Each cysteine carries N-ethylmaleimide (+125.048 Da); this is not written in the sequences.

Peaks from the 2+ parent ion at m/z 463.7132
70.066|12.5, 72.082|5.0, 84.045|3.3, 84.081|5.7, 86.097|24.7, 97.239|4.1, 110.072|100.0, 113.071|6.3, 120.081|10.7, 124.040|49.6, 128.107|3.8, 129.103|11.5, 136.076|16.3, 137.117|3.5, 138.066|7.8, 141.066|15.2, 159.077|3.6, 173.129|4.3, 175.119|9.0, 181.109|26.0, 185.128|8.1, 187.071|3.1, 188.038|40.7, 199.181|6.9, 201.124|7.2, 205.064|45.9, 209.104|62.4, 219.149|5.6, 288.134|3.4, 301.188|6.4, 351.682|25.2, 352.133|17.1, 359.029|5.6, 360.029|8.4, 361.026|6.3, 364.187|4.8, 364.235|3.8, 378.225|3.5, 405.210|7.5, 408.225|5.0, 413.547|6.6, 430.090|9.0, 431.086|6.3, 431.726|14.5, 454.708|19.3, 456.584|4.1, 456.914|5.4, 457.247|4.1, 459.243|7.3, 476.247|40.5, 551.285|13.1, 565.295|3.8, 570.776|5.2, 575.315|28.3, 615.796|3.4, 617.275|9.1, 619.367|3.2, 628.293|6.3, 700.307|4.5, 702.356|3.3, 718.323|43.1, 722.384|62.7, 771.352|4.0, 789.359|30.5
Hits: {"HATFGCR[Label:13C(6)15N(4)]": "98%"}
Calculated monoisotopic mass: 925.4104 Da
Error: +1.6 ppm
Share of listed intensity explained: 34%
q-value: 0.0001
Species: Drosophila melanogaster
Observed mass: 925.412 Da
Ions assigned: 110.072 Imm-H | 120.081 Imm-F | 181.109 a2 | 185.128 y1 | 209.104 b2 | 454.708 p-H2O 2+ | 617.275 y4 | 700.307 y5-H2O | 718.323 y5 | 771.352 y6-H2O | 789.359 y6

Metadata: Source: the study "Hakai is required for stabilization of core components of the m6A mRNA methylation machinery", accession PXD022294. Organism of origin: Drosophila melanogaster. Conditions of this sample: strain: S2R+; material: cells; silac mix: Hakai knockdown (heavy) vs lacZ control knockdown (light), forward. The sample was digested using trypsin. Fragmentation was carried out by HCD, with Q Exactive Plus as the instrument.